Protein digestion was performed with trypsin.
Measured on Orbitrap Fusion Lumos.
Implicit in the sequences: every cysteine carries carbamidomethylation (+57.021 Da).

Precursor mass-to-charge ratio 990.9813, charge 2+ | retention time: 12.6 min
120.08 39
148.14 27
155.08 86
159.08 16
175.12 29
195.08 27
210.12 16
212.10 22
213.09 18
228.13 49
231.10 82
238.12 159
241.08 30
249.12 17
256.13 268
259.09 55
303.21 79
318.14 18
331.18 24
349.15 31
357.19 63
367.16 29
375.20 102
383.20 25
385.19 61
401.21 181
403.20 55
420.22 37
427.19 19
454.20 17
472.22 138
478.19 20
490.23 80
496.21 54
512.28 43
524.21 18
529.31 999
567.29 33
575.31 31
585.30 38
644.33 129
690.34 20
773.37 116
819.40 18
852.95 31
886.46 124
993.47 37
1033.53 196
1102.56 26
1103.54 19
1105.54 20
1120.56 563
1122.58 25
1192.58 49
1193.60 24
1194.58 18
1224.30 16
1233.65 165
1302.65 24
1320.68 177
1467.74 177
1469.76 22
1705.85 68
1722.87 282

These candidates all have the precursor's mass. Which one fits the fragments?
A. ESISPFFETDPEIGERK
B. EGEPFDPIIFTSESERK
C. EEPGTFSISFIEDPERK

C
The b and y ions that match come to 1 for A, 1 for B and 12 for C.

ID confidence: confident
Assignments: {"y2": 303.21, "y4": 529.31, "y5": 644.33, "y6": 773.37, "y7": 886.46, "y8": 1033.53, "y9": 1120.56, "y10": 1233.65, "y11": 1320.68, "y12": 1467.74, "y15": 1722.87, "b2": 259.09, "y4-NH3": 512.28, "y9-H2O": 1102.56, "y9-NH3": 1103.54, "y11-H2O": 1302.65, "y15-NH3": 1705.85, "b2-H2O": 241.08, "b5-H2O": 496.21, "a2": 231.10, "internal PG": 155.08, "internal GT": 159.08, "internal DP": 213.09, "internal PGT-H2O": 238.12, "internal TF": 249.12, "internal PGT": 256.13, "internal PER": 383.20, "internal PGTF": 403.20, "internal PGTFS": 490.23, "imm. F": 120.08}